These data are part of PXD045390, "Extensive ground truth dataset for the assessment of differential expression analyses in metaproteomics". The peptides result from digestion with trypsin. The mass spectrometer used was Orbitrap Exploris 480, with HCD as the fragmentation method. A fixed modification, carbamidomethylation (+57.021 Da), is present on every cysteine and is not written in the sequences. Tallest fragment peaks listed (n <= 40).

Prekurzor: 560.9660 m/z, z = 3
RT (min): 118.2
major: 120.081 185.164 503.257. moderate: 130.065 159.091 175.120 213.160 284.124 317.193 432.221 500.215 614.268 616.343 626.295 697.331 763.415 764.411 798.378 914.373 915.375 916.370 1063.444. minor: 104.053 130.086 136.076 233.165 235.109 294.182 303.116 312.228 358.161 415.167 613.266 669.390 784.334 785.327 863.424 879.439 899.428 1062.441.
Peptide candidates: {"VLVIEDLTTAGGSMFK": "very high"}
Modified residues: none | Theoretical neutral mass: 1679.8804 Da | Precursor mass error: -2.5 ppm | Matched intensity: 40% | Bonds covered: 8 of 15 | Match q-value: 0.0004 | Measured neutral mass: 1679.876 Da | Order taken from the database: V1-L2, I4-D6, G11-M14, F15-K16
Fragment annotation: {"Imm-M": 104.053, "Imm-F": 120.081, "y1-NH3": 130.086, "a2": 185.164, "b2": 213.160, "y2": 294.182, "b3": 312.228, "internal-IED": 358.161, "y6": 626.295, "b6": 669.390, "y7": 697.331, "y8": 798.378, "y9": 899.428}
Another precursor seems to contribute: MPDAPTWDFIADAAR (3+, m/z 559.59): y1 175.120, y3 317.193, b4 415.167, y4 432.221, y5 503.257, b6 613.266, y6 616.343, b8 914.373